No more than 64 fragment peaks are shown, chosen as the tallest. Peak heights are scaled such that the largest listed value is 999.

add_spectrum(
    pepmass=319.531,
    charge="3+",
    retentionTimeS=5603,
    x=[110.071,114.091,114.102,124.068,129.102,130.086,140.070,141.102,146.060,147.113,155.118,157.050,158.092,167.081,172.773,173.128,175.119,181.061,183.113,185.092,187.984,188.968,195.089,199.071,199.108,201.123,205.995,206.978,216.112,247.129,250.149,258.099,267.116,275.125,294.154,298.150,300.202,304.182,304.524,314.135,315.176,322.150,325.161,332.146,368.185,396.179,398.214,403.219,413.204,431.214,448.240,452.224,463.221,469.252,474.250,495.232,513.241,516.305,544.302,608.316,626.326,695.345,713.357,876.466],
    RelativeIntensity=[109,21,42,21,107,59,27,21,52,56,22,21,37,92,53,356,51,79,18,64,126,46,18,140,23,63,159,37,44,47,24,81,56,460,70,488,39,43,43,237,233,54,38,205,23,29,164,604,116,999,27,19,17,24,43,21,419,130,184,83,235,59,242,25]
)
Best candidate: not identified
Observed mass: 955.571 Da

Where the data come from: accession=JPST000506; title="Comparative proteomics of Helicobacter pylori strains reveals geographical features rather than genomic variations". Conditions of this sample: organism: Helicobacter pylori. Digestion enzyme: trypsin.